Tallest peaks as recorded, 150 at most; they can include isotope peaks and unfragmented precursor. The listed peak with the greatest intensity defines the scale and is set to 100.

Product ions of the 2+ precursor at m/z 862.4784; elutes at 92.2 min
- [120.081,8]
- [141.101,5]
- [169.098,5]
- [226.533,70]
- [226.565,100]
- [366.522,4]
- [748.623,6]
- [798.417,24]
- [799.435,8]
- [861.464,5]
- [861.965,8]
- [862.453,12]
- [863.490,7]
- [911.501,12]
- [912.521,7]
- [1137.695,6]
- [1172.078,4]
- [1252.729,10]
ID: APFGVDLLIPQVGGNAR [good]
Modifications: none
Molecular formula: C78H126N22O22
Error: +0.3 ppm
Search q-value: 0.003
Ion assignments: y8 at 798.417, y9 at 911.501, immonium F at 120.081, y11 at 1137.695, b2 at 169.098, a2 at 141.101

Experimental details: Biological source: Fomitopsis pinicola. Proteolysis: trypsin. Recorded on Orbitrap Exploris 480.